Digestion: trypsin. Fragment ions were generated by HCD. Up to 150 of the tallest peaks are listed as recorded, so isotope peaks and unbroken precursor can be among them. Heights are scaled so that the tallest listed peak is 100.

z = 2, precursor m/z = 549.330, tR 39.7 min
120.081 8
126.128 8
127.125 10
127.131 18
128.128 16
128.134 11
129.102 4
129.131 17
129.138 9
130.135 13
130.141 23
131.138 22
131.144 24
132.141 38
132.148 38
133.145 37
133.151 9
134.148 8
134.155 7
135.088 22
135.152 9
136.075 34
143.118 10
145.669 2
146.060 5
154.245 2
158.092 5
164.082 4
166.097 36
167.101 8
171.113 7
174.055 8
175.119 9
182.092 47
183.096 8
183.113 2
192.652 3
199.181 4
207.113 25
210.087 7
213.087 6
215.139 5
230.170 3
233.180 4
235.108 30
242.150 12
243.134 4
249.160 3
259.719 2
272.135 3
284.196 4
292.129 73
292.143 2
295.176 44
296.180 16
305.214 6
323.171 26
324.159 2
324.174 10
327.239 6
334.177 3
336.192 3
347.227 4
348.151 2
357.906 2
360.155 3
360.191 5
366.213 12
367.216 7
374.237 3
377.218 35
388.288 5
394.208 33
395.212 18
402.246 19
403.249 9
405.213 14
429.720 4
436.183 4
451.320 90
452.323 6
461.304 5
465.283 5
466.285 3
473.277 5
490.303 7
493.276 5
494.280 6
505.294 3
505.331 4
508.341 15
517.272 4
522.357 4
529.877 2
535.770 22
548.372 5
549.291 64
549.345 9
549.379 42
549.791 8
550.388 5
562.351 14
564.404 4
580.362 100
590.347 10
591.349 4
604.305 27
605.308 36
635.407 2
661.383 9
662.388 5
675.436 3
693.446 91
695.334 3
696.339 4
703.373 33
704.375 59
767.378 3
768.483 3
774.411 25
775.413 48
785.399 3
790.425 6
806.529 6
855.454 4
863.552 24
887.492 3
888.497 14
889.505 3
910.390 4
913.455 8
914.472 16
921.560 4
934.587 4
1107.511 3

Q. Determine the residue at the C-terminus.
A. The residue is lysine (K).

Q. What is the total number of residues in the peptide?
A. It contains 7 residues.

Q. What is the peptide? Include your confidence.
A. YAGLLEK[TMTpro]
Probability correct: 0.99

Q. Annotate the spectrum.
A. 451.320 y1 +K[TMTpro], 580.362 y2 +E, 693.446 y3 +L, 806.529 y4 +L, 863.552 y5 +G, 934.587 y6 +A, 235.108 b2 +YA, 292.129 b3 +G, 405.213 b4 +L, 562.351 y2-H2O, 675.436 y3-H2O, 207.113 a2, 377.218 a4, 242.150 internal AGL, 284.196 internal GLL, 136.075 immonium Y, 305.214 intact tag, 126.128 reporter, 127.125 reporter, 127.131 reporter, 128.128 reporter, 128.134 reporter, 129.131 reporter, 129.138 reporter, 130.135 reporter, 130.141 reporter, 131.138 reporter, 131.144 reporter, 132.141 reporter, 132.148 reporter, 133.145 reporter, 133.151 reporter, 134.148 reporter, 134.155 reporter, 135.152 reporter, 452.323 y1 13C

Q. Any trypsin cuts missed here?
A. There are none.

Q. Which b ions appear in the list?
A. b2, b3 and b4.

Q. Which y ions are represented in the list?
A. y1, y2, y3, y4, y5 and y6.